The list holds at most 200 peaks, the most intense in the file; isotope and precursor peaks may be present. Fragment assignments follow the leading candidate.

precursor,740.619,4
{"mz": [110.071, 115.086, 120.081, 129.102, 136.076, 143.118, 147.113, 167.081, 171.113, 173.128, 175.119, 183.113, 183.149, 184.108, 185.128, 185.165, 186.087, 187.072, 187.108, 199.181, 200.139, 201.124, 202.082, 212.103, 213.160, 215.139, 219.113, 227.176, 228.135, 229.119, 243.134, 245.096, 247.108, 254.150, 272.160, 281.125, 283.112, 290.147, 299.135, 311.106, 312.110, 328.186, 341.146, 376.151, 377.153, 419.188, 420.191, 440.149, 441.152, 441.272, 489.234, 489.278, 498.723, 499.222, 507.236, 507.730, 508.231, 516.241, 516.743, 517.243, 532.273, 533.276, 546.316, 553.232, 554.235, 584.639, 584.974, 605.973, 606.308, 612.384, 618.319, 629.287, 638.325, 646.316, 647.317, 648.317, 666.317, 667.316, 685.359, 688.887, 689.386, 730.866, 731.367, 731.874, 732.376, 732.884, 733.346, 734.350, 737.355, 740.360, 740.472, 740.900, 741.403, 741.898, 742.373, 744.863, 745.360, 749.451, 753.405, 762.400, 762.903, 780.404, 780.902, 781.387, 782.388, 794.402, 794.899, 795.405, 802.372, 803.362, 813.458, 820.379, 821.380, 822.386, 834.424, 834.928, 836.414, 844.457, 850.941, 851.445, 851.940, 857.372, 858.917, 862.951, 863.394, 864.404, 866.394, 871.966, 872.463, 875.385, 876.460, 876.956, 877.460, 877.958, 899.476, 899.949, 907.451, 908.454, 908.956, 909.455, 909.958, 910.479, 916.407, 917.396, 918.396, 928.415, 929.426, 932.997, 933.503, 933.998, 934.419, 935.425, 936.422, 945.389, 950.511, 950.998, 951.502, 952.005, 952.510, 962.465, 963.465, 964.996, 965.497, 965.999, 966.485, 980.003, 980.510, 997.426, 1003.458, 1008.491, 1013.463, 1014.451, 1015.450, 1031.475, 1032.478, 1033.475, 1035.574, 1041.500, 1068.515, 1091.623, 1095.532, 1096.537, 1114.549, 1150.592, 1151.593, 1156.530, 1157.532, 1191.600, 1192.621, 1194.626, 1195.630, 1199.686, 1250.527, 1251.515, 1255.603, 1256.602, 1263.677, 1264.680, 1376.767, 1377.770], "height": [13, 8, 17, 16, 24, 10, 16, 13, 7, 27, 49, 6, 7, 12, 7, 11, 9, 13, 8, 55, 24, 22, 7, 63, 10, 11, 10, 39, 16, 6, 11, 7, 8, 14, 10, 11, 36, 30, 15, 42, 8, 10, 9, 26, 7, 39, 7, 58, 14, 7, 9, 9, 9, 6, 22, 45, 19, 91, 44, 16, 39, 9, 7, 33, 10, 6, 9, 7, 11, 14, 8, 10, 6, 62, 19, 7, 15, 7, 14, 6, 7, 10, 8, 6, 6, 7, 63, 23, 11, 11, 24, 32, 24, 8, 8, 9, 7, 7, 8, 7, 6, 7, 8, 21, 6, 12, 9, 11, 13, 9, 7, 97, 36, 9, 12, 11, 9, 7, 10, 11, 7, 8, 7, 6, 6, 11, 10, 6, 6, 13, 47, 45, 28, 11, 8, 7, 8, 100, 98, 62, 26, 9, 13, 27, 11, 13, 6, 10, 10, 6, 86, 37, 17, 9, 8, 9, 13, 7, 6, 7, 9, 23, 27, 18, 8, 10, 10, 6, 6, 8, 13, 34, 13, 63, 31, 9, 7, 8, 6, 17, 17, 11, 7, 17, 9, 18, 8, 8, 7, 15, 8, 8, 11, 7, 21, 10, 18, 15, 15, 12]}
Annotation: 175.119 (y1 +R), 290.147 (y2 +D), 419.188 (y3 +E), 532.273 (y4 +L), 646.316 (y5 +N), 733.346 (y6 +S), 820.379 (y7 +S), 934.419 (y8 +N), 1031.475 (y9 +P), 516.241 (y9++), 311.106 (b2 +M(ox)Y), 440.149 (b3 +E), 553.232 (b4 +L), 666.317 (b5 +L), 737.355 (b6 +A), 866.394 (b7 +E), 1003.458 (b8 +H), 744.863 (b12++), 794.402 (b13++ +V), 850.941 (b14++ +L), 908.454 (b15++ +D), 605.973 (b15+++), 964.996 (b16++ +I), 629.287 (y5-NH3), 802.372 (y7-H2O), 916.407 (y8-H2O), 917.396 (y8-NH3), 1013.463 (y9-H2O), 1014.451 (y9-NH3), 507.236 (y9-H2O++), 507.730 (y9-NH3++), 247.108 (b2-CH4SO), 376.151 (b3-CH4SO), 489.234 (b4-CH4SO), 899.949 (b15-NH3++), 283.112 (a2), 638.325 (a5), 184.108 (int PN-CO), 185.128 (int LA), 185.165 (int IV-CO), 200.139 (int NL-CO), 201.124 (int LD-CO), 202.082 (int NS), 212.103 (int PN), 213.160 (int IV), 215.139 (int EL-CO), 228.135 (int NL), 229.119 (int LD), 243.134 (int EL), 245.096 (int PM(ox)), 281.125 (int PNS-H2O), 299.135 (int PNS), 328.186 (int VLD), 685.359 (int PM(ox)IVLD), 110.071 (H immonium), 136.076 (Y immonium), 312.110 (b2 isotope), 377.153 (b3-CH4SO isotope), 420.191 (y3 isotope), 441.152 (b3 isotope), 508.231 (y9-NH3++ isotope), 516.743 (y9++ isotope), 517.243 (y9++ 2nd isotope), 533.276 (y4 isotope), 554.235 (b4 isotope), 606.308 (b15+++ isotope), 647.317 (y5 isotope), 648.317 (y5 2nd isotope), 667.316 (b5 isotope), 734.350 (y6 isotope), 745.360 (b12++ isotope), 794.899 (b13++ isotope), 795.405 (b13++ 2nd isotope), 821.380 (y7 isotope), 822.386 (y7 2nd isotope), 851.445 (b14++ isotope), 851.940 (b14++ 2nd isotope), 908.956 (b15++ isotope), 909.455 (b15++ 2nd isotope), 909.958 (b15++ 3rd isotope), 918.396 (y8-NH3 isotope), 935.425 (y8 isotope), 936.422 (y8 2nd isotope), 965.497 (b16++ isotope), 965.999 (b16++ 2nd isotope), 1015.450 (y9-NH3 isotope), 1032.478 (y9 isotope), 1033.475 (y9 2nd isotope)
ID: M(ox)YELLAEHKPM(ox)IVLDIPNSSNLEDR [almost certain, 99%]
Formula: C128H207N33O43S2; Theoretical neutral mass: 2958.4467 Da; Share of listed intensity explained: 62%; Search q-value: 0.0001; Protein match: 2-hydroxyacyl-CoA dehydratase (GQ588_12615, A0A857DJ96); Residues: 109-133; Organism: Dehalobacter restrictus; Order not shown by the fragments: M1-Y2, K9-I12
Probably co-isolated: LIVDLM(ox)YEGGISR [z=2] - 227.176 (b2), 441.272 (b4), 489.278 (y5), 618.319 (y6), 781.387 (y7), 928.415 (y8), 1041.500 (y9), 1156.530 (y10), 1255.603 (y11)

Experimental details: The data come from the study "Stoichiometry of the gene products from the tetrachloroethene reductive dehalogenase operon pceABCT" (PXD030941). The sample was obtained from Dehalobacter restrictus. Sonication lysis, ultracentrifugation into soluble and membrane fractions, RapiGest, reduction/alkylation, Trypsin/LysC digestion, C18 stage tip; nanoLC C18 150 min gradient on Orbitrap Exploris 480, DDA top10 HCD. The digesting enzyme was trypsin. Run on Orbitrap Exploris 480, fragmented with HCD.